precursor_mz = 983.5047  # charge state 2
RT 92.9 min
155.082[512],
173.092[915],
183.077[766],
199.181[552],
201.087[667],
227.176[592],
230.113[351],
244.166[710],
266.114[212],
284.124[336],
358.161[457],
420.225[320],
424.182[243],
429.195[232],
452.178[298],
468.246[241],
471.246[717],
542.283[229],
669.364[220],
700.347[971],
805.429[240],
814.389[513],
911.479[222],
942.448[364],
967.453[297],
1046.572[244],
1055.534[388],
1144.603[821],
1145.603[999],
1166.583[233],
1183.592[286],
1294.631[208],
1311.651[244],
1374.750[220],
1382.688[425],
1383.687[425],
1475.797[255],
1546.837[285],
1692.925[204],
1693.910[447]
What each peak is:
700.347,y6
471.246,b4
244.166,y2
227.176,b2
199.181,a2
814.389,y7
358.161,LQ[+0.9840]D internal
1383.687,y12 M+1
1382.688,y12
1055.534,y9
942.448,y8
1183.592,y10
1311.651,y11
911.479,b8
1294.631,y11-NH3
Plausible peptides:
1. ILQ[+0.9840]DIAQQLQNPNNMPK	98%
Theoretical neutral mass: 1964.9990 Da
Precursor error: -2.1 ppm
Cleavages seen: 10 of 16
Precursor neutral mass: 1964.995 Da
Residues the ladder does not order: Q3-D4, P12-M15, P16-K17

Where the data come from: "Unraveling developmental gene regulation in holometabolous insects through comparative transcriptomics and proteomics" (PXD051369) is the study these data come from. The sample was taken from Bombyx mori. The sample: material: whole animal; time: egg, freshly laid (white); stage: egg. Protease used: trypsin. Fragment spectra were generated by HCD and measured on Orbitrap Exploris 480.